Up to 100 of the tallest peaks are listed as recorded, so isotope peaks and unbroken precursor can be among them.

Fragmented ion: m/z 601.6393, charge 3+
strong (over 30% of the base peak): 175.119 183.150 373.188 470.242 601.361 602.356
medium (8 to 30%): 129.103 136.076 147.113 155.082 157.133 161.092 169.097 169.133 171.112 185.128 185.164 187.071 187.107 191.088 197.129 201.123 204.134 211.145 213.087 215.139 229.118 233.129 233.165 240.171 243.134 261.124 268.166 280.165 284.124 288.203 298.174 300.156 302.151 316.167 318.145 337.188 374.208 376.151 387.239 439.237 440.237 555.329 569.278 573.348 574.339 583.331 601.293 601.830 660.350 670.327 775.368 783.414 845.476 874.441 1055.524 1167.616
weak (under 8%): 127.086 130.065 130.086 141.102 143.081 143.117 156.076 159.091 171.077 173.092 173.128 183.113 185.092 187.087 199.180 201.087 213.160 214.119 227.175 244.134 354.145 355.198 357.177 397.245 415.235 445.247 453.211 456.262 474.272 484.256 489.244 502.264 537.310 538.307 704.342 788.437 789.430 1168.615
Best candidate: STFIDALGSQLTEAGHR (confidence 90%)
Modified residues: none; Calculated monoisotopic mass: 1801.8959 Da; Error: +0.1 ppm; Protein's organism: Streptomyces rimosus; Order taken from the database: S1-L7, G8-Q10, A14-H16
Peak identities: a2 at 161.092, b2-H2O at 171.077, y1 at 175.119, b3-H2O at 318.145, y4 at 440.237, y5 at 569.278, y6 at 670.327, y7 at 783.414, y10 at 1055.524

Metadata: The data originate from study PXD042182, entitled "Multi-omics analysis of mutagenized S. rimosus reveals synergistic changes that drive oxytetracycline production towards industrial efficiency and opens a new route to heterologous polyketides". The sample analysed here came from Streptomyces rimosus subsp. rimosus. Experimental condition: material: cells. The digesting enzyme was trypsin. MS/MS acquired on Q Exactive HF. Multiply charged fragments may be listed at their singly charged m/z, since the data were charge-deconvoluted.